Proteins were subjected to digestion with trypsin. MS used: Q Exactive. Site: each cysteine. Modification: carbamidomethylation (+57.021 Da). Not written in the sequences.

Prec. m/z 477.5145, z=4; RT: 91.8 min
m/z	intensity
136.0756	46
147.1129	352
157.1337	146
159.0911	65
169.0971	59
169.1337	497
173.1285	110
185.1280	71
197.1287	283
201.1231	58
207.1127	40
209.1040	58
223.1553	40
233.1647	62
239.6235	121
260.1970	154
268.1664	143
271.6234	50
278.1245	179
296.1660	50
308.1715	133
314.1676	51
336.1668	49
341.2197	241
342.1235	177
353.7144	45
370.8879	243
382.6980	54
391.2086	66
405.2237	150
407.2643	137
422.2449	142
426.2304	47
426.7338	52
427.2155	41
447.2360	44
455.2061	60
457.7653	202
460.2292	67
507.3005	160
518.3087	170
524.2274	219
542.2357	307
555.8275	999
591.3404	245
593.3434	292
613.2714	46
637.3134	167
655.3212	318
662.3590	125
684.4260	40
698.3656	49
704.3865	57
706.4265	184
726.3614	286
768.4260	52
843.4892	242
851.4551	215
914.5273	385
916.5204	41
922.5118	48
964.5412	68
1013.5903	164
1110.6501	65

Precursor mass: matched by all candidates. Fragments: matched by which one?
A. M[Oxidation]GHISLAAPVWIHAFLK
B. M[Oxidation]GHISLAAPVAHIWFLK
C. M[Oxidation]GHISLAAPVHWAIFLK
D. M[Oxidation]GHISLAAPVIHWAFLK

Selected: B, M[Oxidation]GHISLAAPVAHIWFLK. The matched b and y ions number 17 for A, 22 for B, 17 for C and 17 for D.

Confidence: almost certain
Identified fragments: 147.11 (y1); 157.13 (int. LA-CO); 159.09 (W immonium); 169.10 (int. AP); 169.13 (int. PV-CO); 173.13 (int. IS-CO); 185.13 (int. LA); 197.13 (int. PV); 201.12 (int. IS); 209.10 (int. AH); 260.20 (y2); 268.17 (int. APV); 271.62 (b5++); 278.12 (b3-CH4SO); 308.17 (int. GHI); 342.12 (b3); 353.71 (y5++); 370.89 (y9+++); 391.21 (b4-CH4SO); 405.22 (int. PVAH); 407.26 (y3); 422.24 (y6++); 427.22 (a4); 447.24 (int. IWF); 455.21 (b4); 457.77 (y7++); 507.30 (y8++); 518.31 (int. PVAHI); 524.23 (b5-H2O); 542.24 (b5); 555.83 (y9++); 591.34 (y10++); 593.34 (y4); 637.31 (b6-H2O); 655.32 (b6); 662.36 (b7-CH4SO); 698.37 (a7); 704.39 (int. PVAHIW); 706.43 (y5); 726.36 (b7); 843.49 (y6); 914.53 (y7); 1013.59 (y8); 1110.65 (y9)